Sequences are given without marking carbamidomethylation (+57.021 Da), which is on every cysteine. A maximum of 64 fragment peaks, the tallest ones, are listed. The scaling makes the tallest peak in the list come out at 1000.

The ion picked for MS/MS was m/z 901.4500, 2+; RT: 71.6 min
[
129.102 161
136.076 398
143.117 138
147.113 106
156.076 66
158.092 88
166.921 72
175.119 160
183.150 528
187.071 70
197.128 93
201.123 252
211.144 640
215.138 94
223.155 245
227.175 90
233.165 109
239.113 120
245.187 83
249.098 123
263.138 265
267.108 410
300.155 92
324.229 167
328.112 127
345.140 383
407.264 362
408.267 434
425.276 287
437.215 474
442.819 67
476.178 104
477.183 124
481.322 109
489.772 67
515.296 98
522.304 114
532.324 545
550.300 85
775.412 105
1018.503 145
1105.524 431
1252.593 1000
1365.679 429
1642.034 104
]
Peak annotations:
a2 143.117
y1-NH3 158.092
y1 175.119
b3 300.155
b4 437.215
y4-NH3 515.296
a5 522.304
y4 532.324
b5 550.300
y6 775.412
y8 1018.503
y9 1105.524
y10 1252.593
y11 1365.679
Hits:
1) GIEHIFSNENEPLFR - 0.99
Calculated monoisotopic mass: 1800.8795 Da
Precursor error: +3.3 ppm
Explained intensity: 38%
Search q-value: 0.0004
Residues the ladder does not order: G1-E3, N8-E9, N10-E11, P12-F14

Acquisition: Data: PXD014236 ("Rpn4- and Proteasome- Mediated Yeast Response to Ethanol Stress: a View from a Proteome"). The sample is from Saccharomyces cerevisiae. Recorded for this sample: medium: YPD. Enzyme used for proteolysis: trypsin. The instrument in this experiment was Q Exactive HF.